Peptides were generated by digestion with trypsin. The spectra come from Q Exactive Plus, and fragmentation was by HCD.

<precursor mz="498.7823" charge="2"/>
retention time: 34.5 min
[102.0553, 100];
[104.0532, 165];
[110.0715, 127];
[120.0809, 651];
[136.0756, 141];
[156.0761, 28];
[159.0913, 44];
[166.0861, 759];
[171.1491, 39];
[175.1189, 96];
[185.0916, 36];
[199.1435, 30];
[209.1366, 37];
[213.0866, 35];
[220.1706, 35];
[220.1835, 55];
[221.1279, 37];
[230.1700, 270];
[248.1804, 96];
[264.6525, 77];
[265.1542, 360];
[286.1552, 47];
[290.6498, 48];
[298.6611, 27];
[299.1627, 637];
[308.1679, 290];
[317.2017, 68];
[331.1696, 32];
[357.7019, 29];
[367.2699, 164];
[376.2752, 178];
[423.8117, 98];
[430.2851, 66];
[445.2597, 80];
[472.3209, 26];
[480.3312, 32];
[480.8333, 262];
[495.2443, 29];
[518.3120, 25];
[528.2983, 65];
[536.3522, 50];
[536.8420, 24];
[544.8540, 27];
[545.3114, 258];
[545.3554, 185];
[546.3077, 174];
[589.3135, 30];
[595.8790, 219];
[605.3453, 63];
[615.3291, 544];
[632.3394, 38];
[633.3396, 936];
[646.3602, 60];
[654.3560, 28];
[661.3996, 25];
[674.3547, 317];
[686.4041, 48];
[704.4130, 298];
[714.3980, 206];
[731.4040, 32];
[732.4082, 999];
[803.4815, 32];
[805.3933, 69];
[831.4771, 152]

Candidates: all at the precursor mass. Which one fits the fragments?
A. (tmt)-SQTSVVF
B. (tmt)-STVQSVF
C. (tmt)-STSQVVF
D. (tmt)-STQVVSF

A, i.e. (tmt)-SQTSVVF.

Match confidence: near certain
Assigned peaks:
732.4082 b5
633.3396 b4
166.0861 y1
120.0809 imm F
615.3291 b4-H2O
265.1542 y2
704.4130 a5
230.1700 intact tag
714.3980 b5-H2O
546.3077 b3
831.4771 b6
445.2597 b2
317.2017 b1
528.2983 b3-H2O
605.3453 a4
171.1491 VV-CO internal
803.4815 a6
199.1435 VV internal
518.3120 a3